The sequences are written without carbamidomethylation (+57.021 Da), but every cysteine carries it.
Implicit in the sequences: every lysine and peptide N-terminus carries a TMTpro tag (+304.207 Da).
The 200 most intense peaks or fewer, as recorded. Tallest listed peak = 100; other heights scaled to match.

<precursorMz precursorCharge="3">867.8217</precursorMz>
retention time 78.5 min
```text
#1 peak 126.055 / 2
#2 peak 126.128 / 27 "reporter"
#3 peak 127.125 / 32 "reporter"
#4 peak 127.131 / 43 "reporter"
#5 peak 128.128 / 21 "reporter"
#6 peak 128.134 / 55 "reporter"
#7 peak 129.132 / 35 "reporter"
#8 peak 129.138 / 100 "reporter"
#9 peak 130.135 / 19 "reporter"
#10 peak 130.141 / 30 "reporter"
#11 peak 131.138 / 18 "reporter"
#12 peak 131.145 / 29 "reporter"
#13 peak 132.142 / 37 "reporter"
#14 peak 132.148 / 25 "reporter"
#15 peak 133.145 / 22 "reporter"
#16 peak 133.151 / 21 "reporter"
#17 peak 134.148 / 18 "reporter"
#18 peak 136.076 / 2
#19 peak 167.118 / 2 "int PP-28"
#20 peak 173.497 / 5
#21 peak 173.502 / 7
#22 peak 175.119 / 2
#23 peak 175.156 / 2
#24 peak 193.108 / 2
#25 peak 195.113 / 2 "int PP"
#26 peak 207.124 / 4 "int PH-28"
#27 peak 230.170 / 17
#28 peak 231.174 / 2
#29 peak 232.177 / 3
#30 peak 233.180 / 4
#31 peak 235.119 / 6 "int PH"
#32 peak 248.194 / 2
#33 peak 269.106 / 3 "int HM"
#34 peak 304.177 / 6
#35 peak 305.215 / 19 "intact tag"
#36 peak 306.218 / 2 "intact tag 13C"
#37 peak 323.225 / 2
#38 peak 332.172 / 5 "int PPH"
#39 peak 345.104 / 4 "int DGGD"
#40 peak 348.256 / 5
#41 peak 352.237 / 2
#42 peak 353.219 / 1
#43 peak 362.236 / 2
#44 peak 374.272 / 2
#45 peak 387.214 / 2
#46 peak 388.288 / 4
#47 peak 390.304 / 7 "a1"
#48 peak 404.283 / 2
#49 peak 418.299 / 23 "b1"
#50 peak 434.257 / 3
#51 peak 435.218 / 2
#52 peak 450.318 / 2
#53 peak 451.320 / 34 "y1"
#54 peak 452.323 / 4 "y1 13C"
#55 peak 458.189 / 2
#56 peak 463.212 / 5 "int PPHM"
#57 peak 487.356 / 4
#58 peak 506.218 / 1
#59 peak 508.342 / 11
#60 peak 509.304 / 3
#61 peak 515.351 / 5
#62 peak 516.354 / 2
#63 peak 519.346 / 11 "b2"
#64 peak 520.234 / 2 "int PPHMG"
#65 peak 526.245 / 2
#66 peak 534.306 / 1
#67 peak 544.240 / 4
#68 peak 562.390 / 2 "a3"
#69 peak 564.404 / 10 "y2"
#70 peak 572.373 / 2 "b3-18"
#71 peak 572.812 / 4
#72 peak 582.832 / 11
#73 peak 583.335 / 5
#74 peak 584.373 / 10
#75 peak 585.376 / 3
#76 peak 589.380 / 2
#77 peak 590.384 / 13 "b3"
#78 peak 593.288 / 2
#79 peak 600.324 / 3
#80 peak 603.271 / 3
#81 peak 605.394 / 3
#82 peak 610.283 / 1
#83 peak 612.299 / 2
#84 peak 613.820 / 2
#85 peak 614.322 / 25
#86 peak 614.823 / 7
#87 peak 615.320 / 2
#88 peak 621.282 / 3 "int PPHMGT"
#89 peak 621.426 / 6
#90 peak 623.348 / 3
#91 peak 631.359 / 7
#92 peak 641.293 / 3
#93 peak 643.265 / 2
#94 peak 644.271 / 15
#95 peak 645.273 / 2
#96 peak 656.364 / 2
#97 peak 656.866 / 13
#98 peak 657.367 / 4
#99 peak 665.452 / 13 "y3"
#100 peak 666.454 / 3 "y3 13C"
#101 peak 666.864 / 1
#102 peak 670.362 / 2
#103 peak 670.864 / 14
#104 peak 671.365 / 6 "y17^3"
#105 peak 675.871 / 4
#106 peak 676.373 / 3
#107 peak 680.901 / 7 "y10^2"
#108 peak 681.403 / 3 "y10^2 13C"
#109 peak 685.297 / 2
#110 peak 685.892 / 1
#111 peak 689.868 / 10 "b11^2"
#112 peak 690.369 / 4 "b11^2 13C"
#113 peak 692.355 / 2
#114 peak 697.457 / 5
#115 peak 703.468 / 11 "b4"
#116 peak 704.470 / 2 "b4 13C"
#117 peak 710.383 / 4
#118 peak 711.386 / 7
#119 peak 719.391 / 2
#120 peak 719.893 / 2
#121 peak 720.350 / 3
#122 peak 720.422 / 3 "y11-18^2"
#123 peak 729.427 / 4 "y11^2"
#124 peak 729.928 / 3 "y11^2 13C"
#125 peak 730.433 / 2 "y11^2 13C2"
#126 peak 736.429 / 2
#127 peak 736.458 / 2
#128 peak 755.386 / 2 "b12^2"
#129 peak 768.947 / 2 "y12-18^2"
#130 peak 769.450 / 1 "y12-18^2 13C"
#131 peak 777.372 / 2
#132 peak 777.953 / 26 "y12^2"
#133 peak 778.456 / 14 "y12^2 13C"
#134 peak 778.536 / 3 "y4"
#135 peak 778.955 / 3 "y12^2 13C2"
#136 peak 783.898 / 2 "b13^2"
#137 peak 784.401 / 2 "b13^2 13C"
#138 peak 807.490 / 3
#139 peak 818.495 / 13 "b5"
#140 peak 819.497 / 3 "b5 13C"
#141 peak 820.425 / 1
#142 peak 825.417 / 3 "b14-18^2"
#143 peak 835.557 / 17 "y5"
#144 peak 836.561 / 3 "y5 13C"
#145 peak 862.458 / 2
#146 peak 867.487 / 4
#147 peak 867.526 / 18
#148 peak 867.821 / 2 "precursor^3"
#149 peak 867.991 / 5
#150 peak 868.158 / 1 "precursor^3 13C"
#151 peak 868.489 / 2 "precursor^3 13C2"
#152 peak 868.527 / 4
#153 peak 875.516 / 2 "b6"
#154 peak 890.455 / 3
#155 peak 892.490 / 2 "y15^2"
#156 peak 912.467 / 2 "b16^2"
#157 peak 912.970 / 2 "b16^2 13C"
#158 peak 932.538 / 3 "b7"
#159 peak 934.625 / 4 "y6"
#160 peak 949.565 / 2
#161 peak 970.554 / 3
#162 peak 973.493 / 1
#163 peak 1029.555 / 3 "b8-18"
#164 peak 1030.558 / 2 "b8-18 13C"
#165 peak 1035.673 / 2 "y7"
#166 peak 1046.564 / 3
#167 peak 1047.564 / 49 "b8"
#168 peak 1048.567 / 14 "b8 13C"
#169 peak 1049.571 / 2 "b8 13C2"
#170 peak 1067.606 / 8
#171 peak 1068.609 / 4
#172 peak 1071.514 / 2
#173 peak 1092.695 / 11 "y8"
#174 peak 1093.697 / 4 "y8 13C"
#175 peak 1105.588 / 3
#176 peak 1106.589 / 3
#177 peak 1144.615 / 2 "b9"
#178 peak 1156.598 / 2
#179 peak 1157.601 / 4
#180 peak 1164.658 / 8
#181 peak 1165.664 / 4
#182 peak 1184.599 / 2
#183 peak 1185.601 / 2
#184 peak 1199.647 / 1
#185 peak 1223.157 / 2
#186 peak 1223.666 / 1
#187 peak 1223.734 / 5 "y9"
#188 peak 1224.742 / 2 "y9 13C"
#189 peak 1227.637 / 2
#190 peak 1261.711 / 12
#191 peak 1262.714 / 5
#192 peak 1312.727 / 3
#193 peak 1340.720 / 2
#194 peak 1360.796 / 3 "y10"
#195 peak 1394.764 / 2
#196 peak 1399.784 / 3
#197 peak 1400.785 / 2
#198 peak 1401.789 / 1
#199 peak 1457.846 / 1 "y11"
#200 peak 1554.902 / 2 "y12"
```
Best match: ITALDGGDPPHMGTVGLTIK
Confidence in the match: 99%
Runners-up: n/a
Modified residues: only the fixed ones
Elemental formula: C103[13C]14H195N25[15N]4O34S
Intensity explained: 69%
Cleavages seen: 19 of 19
Protein match: Protocadherin-19 (Pcdh19, A0A0G2K8I5)
Order taken from the database: none

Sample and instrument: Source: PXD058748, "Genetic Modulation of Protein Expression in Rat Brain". The sample under study is from Rattus norvegicus. Sample details: material: whole brain. Protease used: trypsin. Fragment spectra were generated by HCD and measured on Orbitrap Fusion.